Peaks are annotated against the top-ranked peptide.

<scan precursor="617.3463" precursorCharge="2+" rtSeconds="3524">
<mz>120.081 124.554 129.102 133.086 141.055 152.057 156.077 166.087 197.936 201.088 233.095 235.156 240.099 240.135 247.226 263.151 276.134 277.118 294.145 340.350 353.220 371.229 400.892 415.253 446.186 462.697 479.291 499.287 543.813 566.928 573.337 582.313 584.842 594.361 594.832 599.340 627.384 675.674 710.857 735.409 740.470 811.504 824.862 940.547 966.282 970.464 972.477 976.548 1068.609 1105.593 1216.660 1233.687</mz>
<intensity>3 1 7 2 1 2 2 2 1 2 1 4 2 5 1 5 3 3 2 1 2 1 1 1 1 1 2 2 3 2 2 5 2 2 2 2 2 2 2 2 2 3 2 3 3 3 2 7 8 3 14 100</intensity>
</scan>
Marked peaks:
mz,ion
166.087,y1 +F
294.145,y2 +Q
735.409,y6
976.548,y8 +IQ
1105.593,y9 +E
371.229,b3 +KEI
499.287,b4 +Q
627.384,b5 +K
740.470,b6 +L
811.504,b7 +A
940.547,b8 +E
1068.609,b9 +Q
276.134,y2-H2O
277.118,y2-NH3
240.135,b2-H2O
353.220,b3-H2O
1233.687,precursor
120.081,immonium F
Peptide call: KEIQKLAEQF (confidence 0.99)
Mods: none | Formula: C56H92N14O17 | Theoretical neutral mass: 1232.6765 Da | Matched intensity: 64% | Observed mass: 1232.678 Da

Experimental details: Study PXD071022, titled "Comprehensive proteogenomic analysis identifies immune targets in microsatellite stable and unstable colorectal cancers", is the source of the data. Organism of origin: Homo sapiens. Recorded for this sample: material: primary tumor tissue (colon); clinical group: colorectal adenocarcinoma; extract: HLA class I peptides (W6/32 immunoprecipitation). The experiment did not involve protease digestion of the sample. The mass spectrometer used for acquisition was Orbitrap Ascend.